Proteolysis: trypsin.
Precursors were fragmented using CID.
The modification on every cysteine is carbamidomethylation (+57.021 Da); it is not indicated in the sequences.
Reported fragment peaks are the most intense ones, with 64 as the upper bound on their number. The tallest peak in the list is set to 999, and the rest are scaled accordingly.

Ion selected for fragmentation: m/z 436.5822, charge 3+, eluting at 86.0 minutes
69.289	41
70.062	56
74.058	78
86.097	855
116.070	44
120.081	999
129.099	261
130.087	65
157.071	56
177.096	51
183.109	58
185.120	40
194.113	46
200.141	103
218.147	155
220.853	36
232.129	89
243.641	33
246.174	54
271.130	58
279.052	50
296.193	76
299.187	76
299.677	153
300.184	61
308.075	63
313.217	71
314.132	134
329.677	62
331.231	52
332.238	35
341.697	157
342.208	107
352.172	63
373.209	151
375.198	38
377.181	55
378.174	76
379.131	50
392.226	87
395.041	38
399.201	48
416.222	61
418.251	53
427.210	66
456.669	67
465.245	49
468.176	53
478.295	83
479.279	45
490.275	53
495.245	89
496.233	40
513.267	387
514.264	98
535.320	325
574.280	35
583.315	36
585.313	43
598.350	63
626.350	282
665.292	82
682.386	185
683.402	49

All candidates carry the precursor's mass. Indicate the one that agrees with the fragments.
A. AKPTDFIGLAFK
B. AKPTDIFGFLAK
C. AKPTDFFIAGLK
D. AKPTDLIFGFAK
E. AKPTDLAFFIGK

The answer is B. The matched b and y ions number 4 for A, 9 for B, 2 for C, 6 for D and 5 for E.

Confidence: 99%
Marked peaks:
218.147 → y2
331.231 → y3
478.295 → y4
535.320 → y5
682.386 → y6
341.697 → y6 2+
200.141 → b2
513.267 → b5
626.350 → b6
130.087 → y1-NH3
183.109 → b2-NH3
495.245 → b5-H2O
496.233 → b5-NH3
598.350 → a6
314.132 → internal PTD
465.245 → internal IFGF
574.280 → internal PTDIF
70.062 → Imm-P
86.097 → Imm-L/I
120.081 → Imm-F